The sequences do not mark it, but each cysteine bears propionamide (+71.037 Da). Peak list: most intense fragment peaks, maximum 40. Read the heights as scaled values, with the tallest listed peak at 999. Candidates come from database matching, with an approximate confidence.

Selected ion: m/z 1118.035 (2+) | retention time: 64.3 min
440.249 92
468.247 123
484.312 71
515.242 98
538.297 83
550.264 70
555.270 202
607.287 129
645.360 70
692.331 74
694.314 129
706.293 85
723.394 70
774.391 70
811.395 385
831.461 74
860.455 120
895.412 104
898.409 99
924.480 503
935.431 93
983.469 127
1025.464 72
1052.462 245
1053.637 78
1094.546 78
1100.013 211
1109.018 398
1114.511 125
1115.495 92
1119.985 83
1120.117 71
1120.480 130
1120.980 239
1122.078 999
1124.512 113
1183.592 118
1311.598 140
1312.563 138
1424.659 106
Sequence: PAADLSQQISTAGTEASGTGNMK
Estimated confidence: 90%
Modified residues: none
Molecular formula: C90H151N27O37S
Theoretical neutral mass: 2234.0485 Da
Explained intensity: 44%
Bond coverage: 8 of 22
Protein match: Glycogen phosphorylase, brain form (PYGB, P11216)
Species: Homo sapiens
Termini: one end was not made by the enzyme
Order taken from the database: P1-L5, S10-A12, G13-A16, T19-K23
Fragment assignments: a5 = 440.249, b5 = 468.247, y5 = 550.264, b6 = 555.270, y6 = 607.287, y7 = 694.314, b8 = 811.395, b9 = 924.480, y21-17^2 = 1025.464, y11 = 1052.462, b11-18 = 1094.546, precursor-18^2 = 1109.018, b12 = 1183.592, y14 = 1311.598, y15 = 1424.659

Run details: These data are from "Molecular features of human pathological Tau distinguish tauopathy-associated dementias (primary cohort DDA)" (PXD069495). Sample source (organism): Homo sapiens. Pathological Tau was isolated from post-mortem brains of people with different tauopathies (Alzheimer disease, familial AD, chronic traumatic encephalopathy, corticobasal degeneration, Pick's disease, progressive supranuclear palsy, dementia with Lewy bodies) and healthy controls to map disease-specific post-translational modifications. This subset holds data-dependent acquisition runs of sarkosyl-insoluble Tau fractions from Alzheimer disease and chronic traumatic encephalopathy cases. Experimental condition: material: cerebral cortex; clinical group: chronic traumatic encephalopathy; extract: sarkosyl-insoluble fraction. Proteolysis: trypsin. Spectra from timsTOF Pro.